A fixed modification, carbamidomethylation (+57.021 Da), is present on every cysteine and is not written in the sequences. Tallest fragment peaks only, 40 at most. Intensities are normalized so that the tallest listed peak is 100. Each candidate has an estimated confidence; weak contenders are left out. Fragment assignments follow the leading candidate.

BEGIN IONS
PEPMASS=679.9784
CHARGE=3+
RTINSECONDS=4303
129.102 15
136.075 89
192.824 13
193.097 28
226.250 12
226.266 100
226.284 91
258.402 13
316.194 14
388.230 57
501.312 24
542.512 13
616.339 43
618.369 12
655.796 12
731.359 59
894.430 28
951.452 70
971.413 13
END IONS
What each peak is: 136.075 Y immonium; 388.230 y4; 501.312 y5; 616.339 y6; 731.359 y7; 894.430 y8; 951.452 y9
Ranking:
* EDEEKLDEVGYDDIGGVR	90%
Chemical formula: C85H132N22O36; Calculated monoisotopic mass: 2036.9175 Da; Share of listed intensity explained: 52%; Backbone bonds with an ion: 6 of 17; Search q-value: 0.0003; Protein: Uncharacterized protein (CHLRE_06g269950v5, A8HW56); Location: 200-217; Species: Chlamydomonas reinhardtii; Neutral mass: 2036.913 Da; Order not shown by the fragments: E1-V9, G15-R18

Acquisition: The study covers Synechocystis sp. PCC 6803 and Chlamydomonas reinhardtii. Sample details: extract: co-immunoprecipitation eluate, in-gel trypsin digest. Proteolytic enzyme: trypsin. Tandem mass spectra were obtained by HCD.